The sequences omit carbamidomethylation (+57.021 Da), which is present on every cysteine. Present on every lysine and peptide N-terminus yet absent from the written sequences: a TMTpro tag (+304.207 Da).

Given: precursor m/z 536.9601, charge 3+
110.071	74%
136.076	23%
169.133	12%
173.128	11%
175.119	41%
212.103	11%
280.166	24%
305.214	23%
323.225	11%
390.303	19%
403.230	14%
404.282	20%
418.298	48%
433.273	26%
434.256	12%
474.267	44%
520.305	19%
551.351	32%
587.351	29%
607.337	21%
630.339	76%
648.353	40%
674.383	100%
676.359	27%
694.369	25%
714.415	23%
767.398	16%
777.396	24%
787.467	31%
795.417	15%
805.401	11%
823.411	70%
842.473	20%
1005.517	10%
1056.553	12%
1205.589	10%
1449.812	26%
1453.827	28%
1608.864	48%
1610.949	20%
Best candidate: VFYQHPNLMR
Estimated confidence: 99%
Elemental formula: C68[13C]7H114N18[15N]2O17S; Theoretical neutral mass: 1607.8567 Da; Precursor mass error: +1.1 ppm; Bonds covered: 6 of 9
Peak labels: 110.071 (H immonium), 136.076 (Y immonium), 175.119 (y1), 305.214 (intact tag), 404.282 (b1), 551.351 (b2), 630.339 (y5), 714.415 (b3), 767.398 (y6), 842.473 (b4), 1205.589 (y9), 1608.864 (prec)

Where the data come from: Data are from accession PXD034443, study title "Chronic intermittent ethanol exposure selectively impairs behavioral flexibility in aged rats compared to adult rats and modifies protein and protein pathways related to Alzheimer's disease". Sample from Rattus norvegicus. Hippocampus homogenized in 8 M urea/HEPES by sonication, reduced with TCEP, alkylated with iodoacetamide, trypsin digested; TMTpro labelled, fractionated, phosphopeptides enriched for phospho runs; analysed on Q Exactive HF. Conditions of this sample: material: hippocampus; time: young adult (8 weeks old at start); tmt mix: ethanol gavage and water gavage rats; fraction: 15. Peptides were produced with trypsin as the protease. Instrument = Q Exactive HF.